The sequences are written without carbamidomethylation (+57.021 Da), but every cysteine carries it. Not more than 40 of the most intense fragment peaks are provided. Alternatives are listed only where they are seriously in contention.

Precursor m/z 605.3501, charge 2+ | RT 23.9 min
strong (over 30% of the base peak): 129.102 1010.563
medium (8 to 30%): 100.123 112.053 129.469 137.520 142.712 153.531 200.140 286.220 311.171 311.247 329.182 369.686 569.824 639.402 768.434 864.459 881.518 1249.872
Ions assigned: 129.102 = y1-H2O; 1010.563 = y8; 881.518 = y7; 768.434 = y6; 329.182 = b3; 200.140 = b2; 311.171 = b3-H2O
Peptide matches:
#1 AKEIELHNKK | near certain
Chemical formula: C53H92N16O16
Mass error: -1.7 ppm
Bonds covered: 3 of 9
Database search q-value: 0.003
Order not fixed by the main ion series: A1-K2, E5-K10

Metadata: Enzyme: trypsin. Peptides were fragmented with HCD and the spectra were recorded on Q Exactive.